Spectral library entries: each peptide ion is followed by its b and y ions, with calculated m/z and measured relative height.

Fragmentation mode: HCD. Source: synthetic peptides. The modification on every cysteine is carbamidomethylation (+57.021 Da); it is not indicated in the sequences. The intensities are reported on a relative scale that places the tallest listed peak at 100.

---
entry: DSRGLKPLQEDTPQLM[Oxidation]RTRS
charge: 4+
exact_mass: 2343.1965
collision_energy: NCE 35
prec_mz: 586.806
mzs: [657.368, 377.714, 529.273, 553.293, 739.357, 675.328, 434.256, 106.050, 359.167, 502.769, 610.806, 416.189, 620.320, 363.199, 562.807, 670.844, 795.899, 203.066, 262.151, 498.285, 844.425, 260.154, 329.188, 454.243, 867.505, 783.400, 333.671, 335.515]
intensities: [100, 58, 57, 44, 25, 22, 19, 17, 17, 17, 15, 14, 11, 9, 9, 9, 9, 8, 8, 7, 6, 5, 5, 5, 5, 3, 1, 1]
label: ["b6", "b7²⁺", "b5", "y9²⁺", "y12²⁺", "y11²⁺", "b8²⁺", "y1", "b3", "y8²⁺", "y10²⁺", "b4", "b11²⁺", "y3", "b10²⁺", "b12²⁺", "y13²⁺", "b2", "y2", "b9²⁺", "y14²⁺", "y4²⁺", "b6²⁺", "y7²⁺", "b8", "b14²⁺", "y5²⁺", "y8³⁺"]

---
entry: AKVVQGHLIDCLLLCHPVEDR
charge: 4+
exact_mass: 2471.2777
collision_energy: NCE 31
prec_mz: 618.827
mzs: [615.310, 200.139, 758.389, 725.366, 752.369, 175.119, 912.399, 763.858, 290.146, 820.400, 1025.483, 720.415, 299.208, 360.711, 706.345, 376.688, 569.787, 308.158, 513.245, 611.324, 649.657, 692.344, 876.942, 456.703, 417.253, 419.188, 531.309, 626.329, 630.650, 667.866, 724.408, 973.982, 1138.567, 518.257, 833.499, 652.350, 728.387, 945.472, 398.276, 473.795, 1038.012, 1251.651]
intensities: [100, 42, 37, 29, 29, 27, 27, 23, 19, 19, 19, 17, 15, 15, 15, 13, 13, 12, 12, 12, 12, 12, 12, 10, 8, 8, 8, 8, 8, 8, 8, 8, 8, 6, 6, 4, 4, 4, 2, 2, 2, 2]
label: ["y5", "b2", "y19³⁺", "y18³⁺", "y6", "y1", "y7", "y12²⁺", "y2", "y13²⁺", "y8", "b7", "b3", "b7²⁺", "y11²⁺", "y6²⁺", "y9²⁺", "y5²⁺", "y8²⁺", "b11²⁺", "y16³⁺", "y17³⁺", "y14²⁺", "y7²⁺", "b8²⁺", "y3", "b10²⁺", "y10²⁺", "y15³⁺", "b12²⁺", "b13²⁺", "y16²⁺", "y9", "y4", "b8", "b17³⁺", "b19³⁺", "y15²⁺", "b4", "b9²⁺", "y17²⁺", "y10"]

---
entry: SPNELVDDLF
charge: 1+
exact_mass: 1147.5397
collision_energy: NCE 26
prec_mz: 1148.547
mzs: [541.262, 640.330, 870.384, 983.468, 428.178, 755.357, 721.377, 850.419, 964.462, 185.092, 299.135, 608.293, 1061.515, 509.224]
intensities: [100, 93, 85, 85, 52, 43, 7, 5, 5, 4, 4, 4, 4, 2]
label: ["b5", "b6", "b8", "b9", "b4", "b7", "y6", "y7", "y8", "b2", "b3", "y5", "y9", "y4"]

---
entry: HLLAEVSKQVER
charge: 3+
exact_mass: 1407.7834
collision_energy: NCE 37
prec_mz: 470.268
mzs: [531.289, 251.150, 175.119, 746.416, 564.314, 403.230, 659.383, 435.271, 845.484, 1045.564, 364.234, 304.162, 523.285, 974.527, 663.382, 373.711, 579.828, 423.246, 487.767, 330.195, 636.370, 750.414, 202.119]
intensities: [100, 99, 89, 89, 63, 50, 42, 37, 27, 27, 26, 24, 20, 18, 16, 13, 9, 8, 7, 4, 4, 3, 2]
label: ["y4", "b2", "y1", "y6", "b5", "y3", "y5", "b4", "y7", "y9", "b3", "y2", "y9²⁺", "y8", "b6", "y6²⁺", "y10²⁺", "y7²⁺", "y8²⁺", "y5²⁺", "y11²⁺", "b7", "y3²⁺"]